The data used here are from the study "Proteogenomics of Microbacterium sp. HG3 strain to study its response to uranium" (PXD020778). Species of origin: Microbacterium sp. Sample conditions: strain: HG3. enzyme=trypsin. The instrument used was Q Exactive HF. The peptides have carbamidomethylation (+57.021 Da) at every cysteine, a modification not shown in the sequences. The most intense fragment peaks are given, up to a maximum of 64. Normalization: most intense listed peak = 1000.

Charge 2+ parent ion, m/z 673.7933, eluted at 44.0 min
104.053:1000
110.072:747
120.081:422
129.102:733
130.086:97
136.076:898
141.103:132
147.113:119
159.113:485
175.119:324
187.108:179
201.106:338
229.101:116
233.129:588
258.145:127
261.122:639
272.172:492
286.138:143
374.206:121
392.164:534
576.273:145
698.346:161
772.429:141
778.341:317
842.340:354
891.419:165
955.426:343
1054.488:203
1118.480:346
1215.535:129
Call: MPYLSDMM(+15.99)NTK
Confidence: 50%
Also possible: MPYLSDM(+15.99)MNTK (prob. 45%)
Peak labels (top candidate): 147.113 y_1; 842.340 y_7; 955.426 y_8; 1118.480 y_9; 1215.535 y_10; 229.101 b_2; 392.164 b_3; 129.102 y_1-H2O; 130.086 y_1-NH3; 778.341 y_7-CH4SO; 1054.488 y_9-CH4SO; 201.106 a_2; 233.129 internal PY-CO; 261.122 internal PY; 374.206 internal PYL; 104.053 immonium M; 136.076 immonium Y